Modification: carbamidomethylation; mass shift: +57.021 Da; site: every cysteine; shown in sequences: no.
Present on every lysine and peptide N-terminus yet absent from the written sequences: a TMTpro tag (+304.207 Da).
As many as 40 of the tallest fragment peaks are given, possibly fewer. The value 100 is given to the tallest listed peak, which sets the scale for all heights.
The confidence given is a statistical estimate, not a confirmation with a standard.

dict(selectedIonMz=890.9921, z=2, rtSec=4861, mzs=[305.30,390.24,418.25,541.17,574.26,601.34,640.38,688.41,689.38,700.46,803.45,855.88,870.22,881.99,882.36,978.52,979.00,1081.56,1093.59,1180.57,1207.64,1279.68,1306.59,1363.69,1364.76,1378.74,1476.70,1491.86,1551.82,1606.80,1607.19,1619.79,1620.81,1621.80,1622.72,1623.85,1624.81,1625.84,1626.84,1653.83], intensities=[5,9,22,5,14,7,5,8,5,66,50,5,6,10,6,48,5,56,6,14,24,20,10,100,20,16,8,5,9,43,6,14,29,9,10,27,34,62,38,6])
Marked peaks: 390.24 a1, 418.25 b1, 574.26 b3, 601.34 y5, 688.41 b4, 700.46 y6, 803.45 b5, 881.99 prec-H2O^2, 978.52 y8, 1081.56 b7, 1093.59 y9, 1180.57 b8, 1207.64 y10, 1279.68 b9, 1306.59 y11, 1363.69 y12, 1364.76 y12+i, 1378.74 b10, 1491.86 b11, 1606.80 b12
Best candidate: IGVNDYDVVVLDR
Certainty: 99%
Molecular formula: C73[13C]7H130N18[15N]2O25 | Calculated monoisotopic mass: 1779.9692 Da | Bonds covered: 11 of 12 | Measured neutral mass: 1779.970 Da | Stretches of unproven order: Y6-D7

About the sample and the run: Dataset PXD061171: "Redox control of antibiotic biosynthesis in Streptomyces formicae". organism=Streptomyces formicae. The sample: material: whole-cell biomass; medium: SFM agar; time: 5 days growth. The peptides result from digestion with trypsin. Peptides were fragmented with CID and the spectra were recorded on Orbitrap Eclipse. Fragment m/z values are accurate only to about 0.5.